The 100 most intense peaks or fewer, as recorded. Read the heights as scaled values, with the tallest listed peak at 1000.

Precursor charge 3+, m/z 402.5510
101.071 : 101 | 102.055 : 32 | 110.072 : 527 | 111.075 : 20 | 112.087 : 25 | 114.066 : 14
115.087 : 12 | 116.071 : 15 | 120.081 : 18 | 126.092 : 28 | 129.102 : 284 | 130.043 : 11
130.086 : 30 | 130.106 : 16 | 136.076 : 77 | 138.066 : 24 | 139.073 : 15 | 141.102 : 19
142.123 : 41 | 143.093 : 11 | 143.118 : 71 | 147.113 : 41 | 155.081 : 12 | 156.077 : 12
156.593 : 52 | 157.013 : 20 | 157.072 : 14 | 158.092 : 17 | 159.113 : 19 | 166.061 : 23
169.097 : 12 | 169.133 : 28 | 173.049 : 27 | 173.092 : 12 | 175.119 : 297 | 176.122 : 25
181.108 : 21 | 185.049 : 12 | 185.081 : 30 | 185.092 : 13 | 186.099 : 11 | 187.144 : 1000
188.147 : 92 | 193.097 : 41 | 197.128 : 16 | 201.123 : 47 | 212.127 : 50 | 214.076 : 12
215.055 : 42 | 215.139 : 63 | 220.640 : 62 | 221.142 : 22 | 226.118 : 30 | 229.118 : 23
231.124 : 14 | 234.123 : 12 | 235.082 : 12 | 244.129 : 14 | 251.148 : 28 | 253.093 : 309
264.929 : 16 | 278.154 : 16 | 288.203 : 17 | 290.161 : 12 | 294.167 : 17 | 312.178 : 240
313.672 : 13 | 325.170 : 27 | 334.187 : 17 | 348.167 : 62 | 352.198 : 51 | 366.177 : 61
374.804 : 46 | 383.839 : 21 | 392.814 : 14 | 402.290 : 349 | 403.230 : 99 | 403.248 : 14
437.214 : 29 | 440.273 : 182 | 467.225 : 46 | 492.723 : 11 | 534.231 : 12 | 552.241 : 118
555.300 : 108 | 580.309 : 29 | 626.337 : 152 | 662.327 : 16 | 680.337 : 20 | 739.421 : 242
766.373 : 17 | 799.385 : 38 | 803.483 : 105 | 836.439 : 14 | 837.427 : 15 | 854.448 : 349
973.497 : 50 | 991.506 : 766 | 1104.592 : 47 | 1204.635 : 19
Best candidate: TIHDLADKHR (0.99)
Mods: none | Formula: C51H84N18O16 | Theoretical neutral mass: 1204.6313 Da | Mass error: -0.1 ppm | Explained intensity: 69% | Bond coverage: 9 of 9 | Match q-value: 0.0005 | Observed mass: 1204.631 Da
Matched peaks: [(187.14, "a2"), (991.51, "y8"), (110.07, "imm H"), (854.45, "y7"), (253.09, "HD internal"), (175.12, "y1"), (739.42, "y6"), (312.18, "y2"), (440.27, "y3"), (626.34, "y5"), (555.30, "y4"), (188.15, "a2 M+1"), (215.14, "b2"), (220.64, "y3^2"), (366.18, "IHD internal"), (156.59, "y2^2"), (352.20, "b3"), (212.13, "y3-17^2"), (973.50, "y8-18"), (201.12, "DL-28 internal"), (1104.59, "y9"), (467.23, "b4"), (437.21, "HDLA internal"), (580.31, "b5"), (251.15, "IH internal"), (112.09, "imm R-17"), (176.12, "y1 M+1"), (229.12, "DL internal"), (221.14, "y3^2 M+1"), (111.08, "imm H M+1"), (158.09, "y1-17"), (294.17, "y2-18"), (766.37, "b7"), (334.19, "b3-18"), (197.13, "b2-18"), (278.15, "y4^2"), (837.43, "y7-17"), (244.13, "DK internal"), (836.44, "y7-18"), (313.67, "y5^2")]

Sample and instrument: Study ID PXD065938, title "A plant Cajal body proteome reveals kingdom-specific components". The sample material stems from Nicotiana benthamiana. Experimental condition: material: leaf; extract: streptavidin-enriched biotinylated proteins; treatment: biotin labelling; method: Q Exactive HF, top7; pooled peak list. The protein sample was treated with trypsin for digestion. Charge deconvolution was applied to those fragments whose charge was readable.